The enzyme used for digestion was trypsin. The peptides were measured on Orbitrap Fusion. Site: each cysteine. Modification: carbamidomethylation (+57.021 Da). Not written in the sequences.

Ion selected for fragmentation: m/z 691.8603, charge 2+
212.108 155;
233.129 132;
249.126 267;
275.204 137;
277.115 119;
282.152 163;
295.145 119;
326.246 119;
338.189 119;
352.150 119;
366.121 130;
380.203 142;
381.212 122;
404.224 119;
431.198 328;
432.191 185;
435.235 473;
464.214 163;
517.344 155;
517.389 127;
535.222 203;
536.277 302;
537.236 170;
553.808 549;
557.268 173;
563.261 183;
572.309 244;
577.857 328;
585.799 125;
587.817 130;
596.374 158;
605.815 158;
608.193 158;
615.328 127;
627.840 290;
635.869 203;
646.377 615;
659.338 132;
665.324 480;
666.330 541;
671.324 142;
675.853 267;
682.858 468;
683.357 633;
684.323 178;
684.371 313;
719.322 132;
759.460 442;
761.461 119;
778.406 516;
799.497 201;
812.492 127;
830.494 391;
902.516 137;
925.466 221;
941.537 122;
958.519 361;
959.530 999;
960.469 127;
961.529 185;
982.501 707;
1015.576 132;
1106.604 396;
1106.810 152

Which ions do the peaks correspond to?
{"275.204": "y2", "517.344": "y4", "646.377": "y5", "759.460": "y6", "830.494": "y7", "959.530": "y8", "1106.604": "y9", "553.808": "y9²⁺", "277.115": "b2", "812.492": "y7-H2O", "941.537": "y8-H2O", "535.222": "b4-H2O", "249.126": "a2", "682.858": "precursor-H2O²⁺", "683.357": "precursor-NH3²⁺"}

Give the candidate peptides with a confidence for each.
EFFEAIEELKK, 0.99

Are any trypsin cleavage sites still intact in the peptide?
1 missed: after K10.

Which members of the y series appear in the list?
y2, y4, y5, y6, y7, y8 and y9.

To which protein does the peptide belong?
Adenylosuccinate synthetase (purA, A0AA94JPB8, Flavobacterium columnare), residues 188 to 198; number of other genes with the same peptide: 1.

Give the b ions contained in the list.
b2.